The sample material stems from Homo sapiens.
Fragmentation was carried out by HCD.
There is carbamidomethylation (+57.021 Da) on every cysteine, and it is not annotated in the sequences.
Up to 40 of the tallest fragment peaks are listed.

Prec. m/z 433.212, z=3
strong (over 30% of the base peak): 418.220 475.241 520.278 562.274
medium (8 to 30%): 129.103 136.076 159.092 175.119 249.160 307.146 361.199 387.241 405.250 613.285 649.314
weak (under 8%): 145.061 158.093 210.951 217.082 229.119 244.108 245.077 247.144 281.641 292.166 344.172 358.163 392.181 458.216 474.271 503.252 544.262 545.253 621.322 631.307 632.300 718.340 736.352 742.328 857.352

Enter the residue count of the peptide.
Residues: 11.

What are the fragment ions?
  175.119 y1
  361.199 y2
  418.220 y3
  475.241 y4
  562.274 y5
  281.641 y5^2
  292.166 b2
  405.250 b3
  520.278 b4
  649.314 b5
  736.352 b6
  158.093 y1-NH3
  344.172 y2-NH3
  458.216 y4-NH3
  544.262 y5-H2O
  387.241 b3-H2O
  503.252 b4-NH3
  631.307 b5-H2O
  718.340 b6-H2O
  621.322 a5
  145.061 internal SG
  217.082 internal ES
  229.119 internal LD
  244.108 internal GW
  245.077 internal DE
  358.163 internal LDE
  392.181 internal YLD
  136.076 immonium Y
  159.092 immonium W

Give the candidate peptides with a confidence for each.
- KYLDESSGGWR	high

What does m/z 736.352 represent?
The signal at m/z 736.352 corresponds to b6, namely the first 6 residues (KYLDES), charge 1+.

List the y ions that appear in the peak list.
y1, y2, y3, y4 and y5.

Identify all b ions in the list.
b2, b3, b4, b5 and b6.